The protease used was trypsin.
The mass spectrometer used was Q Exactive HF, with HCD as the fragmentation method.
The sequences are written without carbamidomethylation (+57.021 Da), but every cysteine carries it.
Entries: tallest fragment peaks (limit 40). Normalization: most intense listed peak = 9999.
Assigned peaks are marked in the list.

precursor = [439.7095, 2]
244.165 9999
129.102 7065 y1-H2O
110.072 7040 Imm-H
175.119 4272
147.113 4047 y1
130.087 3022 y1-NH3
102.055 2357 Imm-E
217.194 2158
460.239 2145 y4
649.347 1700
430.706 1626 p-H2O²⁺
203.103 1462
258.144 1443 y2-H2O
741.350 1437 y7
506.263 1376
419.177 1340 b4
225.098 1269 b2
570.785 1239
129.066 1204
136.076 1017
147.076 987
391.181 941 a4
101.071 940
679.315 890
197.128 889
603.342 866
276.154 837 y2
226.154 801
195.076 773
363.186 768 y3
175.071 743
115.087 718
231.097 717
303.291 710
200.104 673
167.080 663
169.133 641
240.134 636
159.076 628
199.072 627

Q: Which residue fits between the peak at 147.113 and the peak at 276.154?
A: The gap is 129.041, which matches glutamate (E), residue mass 129.043.

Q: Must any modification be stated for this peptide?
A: None.

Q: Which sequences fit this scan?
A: HSGHPSEK
Estimated probability: 99%
Next best: none in contention

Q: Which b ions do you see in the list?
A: b2 and b4.